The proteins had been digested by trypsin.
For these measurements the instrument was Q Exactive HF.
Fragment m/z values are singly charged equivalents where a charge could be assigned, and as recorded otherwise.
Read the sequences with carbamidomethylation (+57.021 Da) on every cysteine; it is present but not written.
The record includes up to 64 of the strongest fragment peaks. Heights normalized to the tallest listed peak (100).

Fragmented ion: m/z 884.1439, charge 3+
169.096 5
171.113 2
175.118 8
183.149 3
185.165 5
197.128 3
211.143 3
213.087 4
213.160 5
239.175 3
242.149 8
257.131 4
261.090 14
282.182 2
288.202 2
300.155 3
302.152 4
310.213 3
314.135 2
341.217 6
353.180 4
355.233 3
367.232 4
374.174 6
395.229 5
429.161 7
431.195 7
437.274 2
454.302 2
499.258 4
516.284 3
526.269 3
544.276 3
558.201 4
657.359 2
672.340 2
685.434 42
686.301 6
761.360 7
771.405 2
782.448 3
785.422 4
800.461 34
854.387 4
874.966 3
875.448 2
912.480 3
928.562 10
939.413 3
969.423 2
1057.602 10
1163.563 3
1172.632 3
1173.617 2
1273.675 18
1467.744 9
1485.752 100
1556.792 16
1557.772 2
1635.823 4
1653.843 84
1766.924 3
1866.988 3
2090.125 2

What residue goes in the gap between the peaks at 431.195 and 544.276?
The step is 113.081; leucine or isoleucine (L/I) has residue mass 113.084 and matches it.

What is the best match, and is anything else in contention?
#1 GLMELQLVLPAPDTDEKN(deam)GLNLLR (prob. 98%)

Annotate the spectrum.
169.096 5 internal PA
171.113 2 b2
175.118 8 y1
183.149 3 internal LP-CO
185.165 5 internal LV-CO
197.128 3 ?
211.143 3 internal LP
213.087 4 internal PD
213.160 5 internal LV
239.175 3 ?
242.149 8 internal LQ
257.131 4 ?
261.090 14 internal ME
282.182 2 internal LPA
288.202 2 y2
300.155 3 ?
302.152 4 b3
310.213 3 internal VLP
314.135 2 internal PDT
341.217 6 internal QLV
353.180 4 ?
355.233 3 internal LQL
367.232 4 ?
374.174 6 internal LME
395.229 5 ?
429.161 7 internal PDTD
431.195 7 b4
437.274 2 ?
454.302 2 internal LQLV
499.258 4 ?
516.284 3 a5
526.269 3 b5-H2O
544.276 3 b5
558.201 4 internal PDTDE
657.359 2 ?
672.340 2 b6
685.434 42 y6
686.301 6 internal PDTDEK
761.360 7 ?
771.405 2 ?
782.448 3 ?
785.422 4 b7
800.461 34 y7
854.387 4 ?
874.966 3 y16-H2O++
875.448 2 y16-NH3++
912.480 3 ?
928.562 10 y8
939.413 3 ?
969.423 2 ?
1057.602 10 y9
1163.563 3 ?
1172.632 3 y10
1173.617 2 ?
1273.675 18 y11
1467.744 9 y13-H2O
1485.752 100 y13
1556.792 16 y14
1557.772 2 ?
1635.823 4 y15-H2O
1653.843 84 y15
1766.924 3 y16
1866.988 3 ?
2090.125 2 y19-NH3

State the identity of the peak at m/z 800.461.
That peak, m/z 800.461, is y7: the last 7 residues (NGLNLLR), charge 1+.

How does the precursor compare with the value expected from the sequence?
The theoretical m/z is 884.1422, which gives an error of +1.9 ppm.